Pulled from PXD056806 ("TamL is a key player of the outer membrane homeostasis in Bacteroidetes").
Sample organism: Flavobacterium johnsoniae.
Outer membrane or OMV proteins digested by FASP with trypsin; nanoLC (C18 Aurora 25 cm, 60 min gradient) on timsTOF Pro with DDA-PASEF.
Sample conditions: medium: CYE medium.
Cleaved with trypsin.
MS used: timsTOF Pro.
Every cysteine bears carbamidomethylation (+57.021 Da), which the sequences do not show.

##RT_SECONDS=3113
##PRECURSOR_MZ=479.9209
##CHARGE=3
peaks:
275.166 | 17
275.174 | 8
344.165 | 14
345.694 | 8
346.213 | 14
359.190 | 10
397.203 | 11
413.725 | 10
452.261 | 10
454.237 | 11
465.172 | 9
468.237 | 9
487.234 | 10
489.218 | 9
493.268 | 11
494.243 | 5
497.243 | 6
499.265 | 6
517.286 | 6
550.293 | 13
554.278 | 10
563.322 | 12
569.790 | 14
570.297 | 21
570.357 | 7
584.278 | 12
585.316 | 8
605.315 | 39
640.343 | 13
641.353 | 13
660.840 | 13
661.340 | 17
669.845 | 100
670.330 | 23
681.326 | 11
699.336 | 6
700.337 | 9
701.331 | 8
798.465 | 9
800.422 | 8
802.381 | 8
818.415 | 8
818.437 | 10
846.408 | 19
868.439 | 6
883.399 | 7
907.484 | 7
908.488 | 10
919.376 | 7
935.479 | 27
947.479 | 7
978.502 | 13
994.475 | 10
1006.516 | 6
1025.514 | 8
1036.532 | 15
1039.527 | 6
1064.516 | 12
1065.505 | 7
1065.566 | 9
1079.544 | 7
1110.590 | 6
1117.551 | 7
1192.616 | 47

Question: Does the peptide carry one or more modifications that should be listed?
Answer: None.

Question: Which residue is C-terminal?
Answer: K, lysine.

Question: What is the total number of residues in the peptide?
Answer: 13 amino acid residues.

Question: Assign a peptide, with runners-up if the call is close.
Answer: VEALRNDFFAAGK 0.99

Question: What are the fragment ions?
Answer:
275.174	y3 +AGK
346.213	y4 +A
493.268	y5 +F
640.343	y6 +F
1025.514	y9 +RND
605.315	y11(2+) +AL
669.845	y12(2+) +E
1192.616	y11-NH3
660.840	y12-H2O(2+)
661.340	y12-NH3(2+)

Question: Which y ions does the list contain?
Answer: y3, y4, y5, y6, y9, y11 and y12.